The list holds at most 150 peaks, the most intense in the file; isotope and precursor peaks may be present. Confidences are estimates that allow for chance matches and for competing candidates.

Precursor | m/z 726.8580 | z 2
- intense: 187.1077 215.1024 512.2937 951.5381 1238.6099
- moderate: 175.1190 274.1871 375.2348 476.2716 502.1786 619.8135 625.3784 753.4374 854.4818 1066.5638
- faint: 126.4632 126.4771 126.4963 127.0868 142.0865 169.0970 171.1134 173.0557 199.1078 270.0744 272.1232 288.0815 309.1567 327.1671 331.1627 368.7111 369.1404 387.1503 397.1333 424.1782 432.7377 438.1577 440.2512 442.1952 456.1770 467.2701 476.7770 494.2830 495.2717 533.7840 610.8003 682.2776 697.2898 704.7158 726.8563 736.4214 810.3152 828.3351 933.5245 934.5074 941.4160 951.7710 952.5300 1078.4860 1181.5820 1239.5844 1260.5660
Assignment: DVGDDPTQIHTVR
Conf.: 99%
Mods: none | Monoisotopic mass: 1451.7005 Da | Backbone bonds with an ion: 11 of 12 | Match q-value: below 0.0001 | From protein: TauD/TfdA-like domain-containing protein (SMACR_02737, A0A8S9A6P8) | Taxon: Sordaria macrospora
Annotated peaks:
951.5381 → y8
187.1077 → a2
512.2937 → y4
1238.6099 → y11
215.1024 → b2
625.3784 → y5
476.2716 → y8++
375.2348 → y3
1066.5638 → y9
753.4374 → y6
854.4818 → y7
175.1190 → y1
502.1786 → b5
274.1871 → y2
619.8135 → y11++
288.0815 → GDD internal
272.1232 → b3
1181.5820 → y10
327.1671 → PTQ internal
387.1503 → b4
933.5245 → y8-H2O
941.4160 → b9
828.3351 → b8
726.8563 → precursor++
494.2830 → y4-H2O
533.7840 → y9++
199.1078 → PT internal
173.0557 → GD internal
934.5074 → y8-NH3
1078.4860 → b10
309.1567 → PTQ-H2O internal
440.2512 → PTQI internal
467.2701 → y8-H2O++
442.1952 → DPTQ internal
171.1134 → PT-CO internal
495.2717 → y4-NH3
610.8003 → y11-H2O++
369.1404 → b4-H2O
476.7770 → y8++ iso1
368.7111 → y6-NH3++

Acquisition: The sample is from Sordaria macrospora. Sample conditions: strain: R19027 (wild type); genotype: wild type; genome: PRJNA391581; material: mycelium; time: 7 days; medium: BMM liquid medium; method: trypsin digestion, pH 8. The digest was prepared with trypsin.